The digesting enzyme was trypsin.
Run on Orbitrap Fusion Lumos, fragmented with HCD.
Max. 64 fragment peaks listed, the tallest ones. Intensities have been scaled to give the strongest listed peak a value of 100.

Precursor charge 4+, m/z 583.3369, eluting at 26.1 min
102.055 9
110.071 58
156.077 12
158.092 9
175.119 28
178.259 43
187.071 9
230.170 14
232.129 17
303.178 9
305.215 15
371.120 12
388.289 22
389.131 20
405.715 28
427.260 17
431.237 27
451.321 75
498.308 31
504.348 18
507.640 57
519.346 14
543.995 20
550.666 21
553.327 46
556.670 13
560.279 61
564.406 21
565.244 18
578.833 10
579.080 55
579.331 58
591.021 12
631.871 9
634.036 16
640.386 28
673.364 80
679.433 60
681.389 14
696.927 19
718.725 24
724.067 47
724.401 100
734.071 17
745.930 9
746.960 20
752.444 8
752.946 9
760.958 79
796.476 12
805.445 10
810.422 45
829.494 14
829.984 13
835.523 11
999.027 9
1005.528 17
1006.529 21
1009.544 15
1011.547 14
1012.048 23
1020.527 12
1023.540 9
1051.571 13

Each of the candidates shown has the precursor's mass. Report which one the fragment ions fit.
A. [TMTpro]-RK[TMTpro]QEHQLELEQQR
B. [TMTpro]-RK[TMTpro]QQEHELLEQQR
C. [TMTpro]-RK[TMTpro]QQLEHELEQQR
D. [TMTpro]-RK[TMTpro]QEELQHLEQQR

(D)
b and y ions matched in the spectrum: 9 for A, 9 for B, 9 for C and 17 for D.

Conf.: 99%
Fragment matches:
mz,ion
102.055,Imm-E
110.071,Imm-H
158.092,y1-NH3
175.119,y1
303.178,y2
305.215,cleaved tag
405.715,y6(2+)
427.260,b5(3+)
431.237,y3
507.640,b7(3+)
553.327,b8(3+)
560.279,y4
578.833,parent-H2O(4+)
579.080,parent-NH3(4+)
579.331,parent-NH3(4+) iso1
591.021,b9(3+)
631.871,b5-NH3(2+)
634.036,b10(3+)
640.386,b5(2+)
673.364,y5
696.927,b6(2+)
752.444,b7-NH3(2+)
752.946,b7-NH3(2+) iso1
760.958,b7(2+)
810.422,y6
829.494,b8(2+)
1051.571,y8